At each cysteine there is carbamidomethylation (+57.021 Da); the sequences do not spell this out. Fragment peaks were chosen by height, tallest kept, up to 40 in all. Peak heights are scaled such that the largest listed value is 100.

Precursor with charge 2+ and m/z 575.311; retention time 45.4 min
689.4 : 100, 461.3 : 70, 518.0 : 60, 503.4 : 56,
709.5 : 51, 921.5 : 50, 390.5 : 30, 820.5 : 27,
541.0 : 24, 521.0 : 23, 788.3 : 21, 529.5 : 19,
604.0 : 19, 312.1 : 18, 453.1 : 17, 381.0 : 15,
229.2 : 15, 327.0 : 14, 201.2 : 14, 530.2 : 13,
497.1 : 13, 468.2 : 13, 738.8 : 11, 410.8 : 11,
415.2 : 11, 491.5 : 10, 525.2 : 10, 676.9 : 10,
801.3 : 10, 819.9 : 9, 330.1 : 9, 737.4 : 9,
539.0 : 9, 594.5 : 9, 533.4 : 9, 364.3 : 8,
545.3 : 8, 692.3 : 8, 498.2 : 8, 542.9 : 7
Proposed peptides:
1) DITMWLSKR - 99%
PTMs: none
Theoretical neutral mass: 1148.6012 Da
Bond coverage: 6 of 8
Protein match: Ryanodine receptor 2 (Ryr2, E9Q401)
Location: 1246-1254
Neutral mass: 1148.607 Da
Fragment assignments: a2 (201.2), b2 (229.2), y3 (390.5), y6²⁺ (410.8), b4 (461.3), y4 (503.4), y8²⁺ (518.0), y5 (689.4), y6 (820.5), y7 (921.5)

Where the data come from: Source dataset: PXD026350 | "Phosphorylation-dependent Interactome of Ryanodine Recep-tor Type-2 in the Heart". Taxonomy: Mus musculus. Sample conditions: material: heart ventricle lysate. The proteins underwent trypsin digestion. Which instrument and fragmentation? LTQ Orbitrap Discovery and CID. Fragment tolerance: 0.5 m/z.